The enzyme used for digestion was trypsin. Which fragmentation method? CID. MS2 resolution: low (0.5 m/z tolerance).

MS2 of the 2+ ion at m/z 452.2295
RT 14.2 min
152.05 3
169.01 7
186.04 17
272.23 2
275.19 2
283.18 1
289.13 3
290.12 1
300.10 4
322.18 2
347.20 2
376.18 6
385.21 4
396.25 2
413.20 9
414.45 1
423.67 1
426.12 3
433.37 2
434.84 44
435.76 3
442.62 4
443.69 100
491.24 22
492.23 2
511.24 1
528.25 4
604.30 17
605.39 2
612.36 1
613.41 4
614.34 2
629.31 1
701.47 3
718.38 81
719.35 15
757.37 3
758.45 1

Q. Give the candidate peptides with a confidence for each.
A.
  GQNLDTGAK, 99%

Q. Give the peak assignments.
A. 443.69 is precursor-H2O++, 718.38 is y(7), 491.24 is y(5), 604.30 is y(6), 186.04 is b(2), 719.35 is y(7) isotope, 413.20 is b(4), 169.01 is b(2)-NH3, 376.18 is y(4), 300.10 is b(3), 385.21 is a(4), 528.25 is b(5), 757.37 is b(8), 275.19 is y(3), 492.23 is y(5) isotope, 605.39 is y(6) isotope, 629.31 is b(6), 758.45 is b(8) isotope

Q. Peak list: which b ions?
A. b2, b3, b4, b5, b6 and b8.

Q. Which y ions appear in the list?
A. y3, y4, y5, y6 and y7.

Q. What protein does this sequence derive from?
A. Fe-S cluster assembly protein SufB (SAMN02745229_02505, A0A1M5ZP73, Butyrivibrio fibrisolvens), residues 329 to 337.

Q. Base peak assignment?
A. m/z 443.69 corresponds to precursor-H2O++, i.e. the whole peptide after loss of water.